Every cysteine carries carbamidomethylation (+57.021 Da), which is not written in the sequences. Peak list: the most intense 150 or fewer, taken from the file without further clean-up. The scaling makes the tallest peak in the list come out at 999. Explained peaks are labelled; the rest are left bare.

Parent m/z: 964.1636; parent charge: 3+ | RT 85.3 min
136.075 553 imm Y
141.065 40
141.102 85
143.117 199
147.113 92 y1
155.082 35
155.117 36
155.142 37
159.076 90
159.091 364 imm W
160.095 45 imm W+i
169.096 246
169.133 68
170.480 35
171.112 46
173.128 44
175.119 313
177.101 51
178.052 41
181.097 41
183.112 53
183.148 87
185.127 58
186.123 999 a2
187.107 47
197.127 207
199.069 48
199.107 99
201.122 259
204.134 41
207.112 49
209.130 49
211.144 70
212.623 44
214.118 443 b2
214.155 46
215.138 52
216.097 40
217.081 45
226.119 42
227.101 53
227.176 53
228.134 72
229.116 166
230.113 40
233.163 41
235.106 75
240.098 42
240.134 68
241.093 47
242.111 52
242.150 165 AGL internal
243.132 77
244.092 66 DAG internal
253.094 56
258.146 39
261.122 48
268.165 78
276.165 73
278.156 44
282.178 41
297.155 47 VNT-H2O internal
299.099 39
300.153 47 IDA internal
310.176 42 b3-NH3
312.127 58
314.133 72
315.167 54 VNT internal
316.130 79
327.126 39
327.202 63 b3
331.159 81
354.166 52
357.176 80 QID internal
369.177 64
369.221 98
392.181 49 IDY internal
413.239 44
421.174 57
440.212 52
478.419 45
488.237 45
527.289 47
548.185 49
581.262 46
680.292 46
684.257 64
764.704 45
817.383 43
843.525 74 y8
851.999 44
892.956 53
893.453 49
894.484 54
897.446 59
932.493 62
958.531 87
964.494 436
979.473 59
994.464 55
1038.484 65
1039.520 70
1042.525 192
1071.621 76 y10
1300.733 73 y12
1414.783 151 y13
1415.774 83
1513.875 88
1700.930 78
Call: NVIDYAAEWESVVNTQIDAGLVEVKK (prob. 90%)
PTMs: none; Formula: C129H204N32O43; Precursor error: -2.4 ppm; Explained intensity: 35%; Backbone bonds with an ion: 7 of 25; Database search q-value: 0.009; Protein match: Uncharacterized protein (PTTT1_LOCUS4007, A0A8J9RYR7); Protein positions: 48-73; Protein's organism: Phaeodactylum tricornutum; Order not fixed by the main ion series: N1-V2, D4-V13, T15-Q16, I17-D18, A19-K25

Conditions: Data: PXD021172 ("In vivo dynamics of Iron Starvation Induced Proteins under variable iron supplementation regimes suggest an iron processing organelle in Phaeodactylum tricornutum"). The sample comes from Phaeodactylum tricornutum. Sample conditions: material: cells. Protease used: trypsin. These spectra were measured on Q Exactive Plus.